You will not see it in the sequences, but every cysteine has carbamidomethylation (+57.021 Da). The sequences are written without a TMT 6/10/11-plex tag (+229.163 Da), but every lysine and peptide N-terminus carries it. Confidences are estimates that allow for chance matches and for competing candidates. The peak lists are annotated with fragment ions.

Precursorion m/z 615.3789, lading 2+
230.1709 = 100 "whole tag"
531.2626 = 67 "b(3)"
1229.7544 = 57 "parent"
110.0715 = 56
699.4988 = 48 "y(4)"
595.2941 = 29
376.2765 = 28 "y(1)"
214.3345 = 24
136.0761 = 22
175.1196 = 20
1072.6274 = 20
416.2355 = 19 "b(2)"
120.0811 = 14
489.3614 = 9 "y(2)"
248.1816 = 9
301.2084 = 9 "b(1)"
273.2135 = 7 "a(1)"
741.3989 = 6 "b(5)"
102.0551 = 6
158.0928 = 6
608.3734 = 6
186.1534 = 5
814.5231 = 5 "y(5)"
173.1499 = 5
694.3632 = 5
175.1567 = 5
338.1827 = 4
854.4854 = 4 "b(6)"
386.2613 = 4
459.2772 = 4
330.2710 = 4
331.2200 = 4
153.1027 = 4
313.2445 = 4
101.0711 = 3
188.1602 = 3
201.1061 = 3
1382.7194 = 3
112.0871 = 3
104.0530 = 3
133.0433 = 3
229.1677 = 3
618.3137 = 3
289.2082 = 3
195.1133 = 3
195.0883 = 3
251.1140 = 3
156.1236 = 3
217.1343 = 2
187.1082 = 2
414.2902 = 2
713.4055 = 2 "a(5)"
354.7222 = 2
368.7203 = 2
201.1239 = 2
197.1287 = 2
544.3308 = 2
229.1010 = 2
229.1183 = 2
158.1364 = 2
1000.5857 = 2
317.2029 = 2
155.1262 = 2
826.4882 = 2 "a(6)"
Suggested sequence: ADDPLLK (prob. 45%); or ADDPIIK (prob. 45%)
I/L variants: identical fragment masses.

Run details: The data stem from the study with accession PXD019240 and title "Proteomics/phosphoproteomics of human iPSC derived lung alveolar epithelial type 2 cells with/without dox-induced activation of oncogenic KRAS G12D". In terms of species, the sample is from Homo sapiens. Recorded for this sample: strain: iPSC line with NKX2-1 GFP and SFTPC tdTomato reporters; material: iPSC-derived alveolar epithelial type 2 cells; genotype: doxycycline-inducible KRAS G12D in AAVS1; extract: whole proteome; tmt mix: doxycycline vs vehicle. The digest was prepared with trypsin. Tandem mass spectra were obtained on Q Exactive HF-X. Fragment m/z values are singly charged equivalents where a charge could be assigned, and as recorded otherwise.